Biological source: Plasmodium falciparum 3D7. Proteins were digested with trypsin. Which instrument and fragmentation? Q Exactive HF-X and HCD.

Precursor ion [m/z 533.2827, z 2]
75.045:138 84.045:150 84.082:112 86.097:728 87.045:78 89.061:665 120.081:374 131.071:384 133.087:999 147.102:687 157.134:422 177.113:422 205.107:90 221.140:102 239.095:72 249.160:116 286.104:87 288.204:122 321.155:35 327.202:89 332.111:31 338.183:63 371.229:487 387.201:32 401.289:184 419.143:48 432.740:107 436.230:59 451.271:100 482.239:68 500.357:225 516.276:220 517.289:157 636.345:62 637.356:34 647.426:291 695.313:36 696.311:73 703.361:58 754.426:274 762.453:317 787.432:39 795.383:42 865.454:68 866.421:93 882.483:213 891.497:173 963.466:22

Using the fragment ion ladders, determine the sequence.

The precursor is at m/z 533.2827, its charge is 2+, and its neutral mass is 1064.551 Da.

y ions in order from the C-terminus, measured from water plus a proton (19.018):
y2 288.204: +269.186 = a gap consistent with L/I + R
y3 401.289: +113.085 = L/I
y4 500.357: +99.068 = V
y5 647.426: +147.069 = F
y6 762.453: +115.027 = D
y7 891.497: +129.044 = E
From the end of the y ladder to the whole peptide (MH+): 174.06 = a gap consistent with A + C, or S + S

What the steps support is (174.06 Da)EDFVL(269.186 Da); they leave the rest open. Leu and Ile weigh the same, so both are written L.

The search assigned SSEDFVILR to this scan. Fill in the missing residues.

SS accounts for the 174.06 gap (calc. 174.064).
LR accounts for the 269.186 gap (calc. 269.185).
Calculated mass 1064.550 Da; observed 1064.551 Da.

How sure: almost certain, 99%
Peak annotations:
288.204 → y2
401.289 → y3
500.357 → y4
647.426 → y5
762.453 → y6
891.497 → y7
419.143 → b4
286.104 → b3-H2O
332.111 → SED internal
84.045 → immonium E-H2O
86.097 → immonium L/I
120.081 → immonium F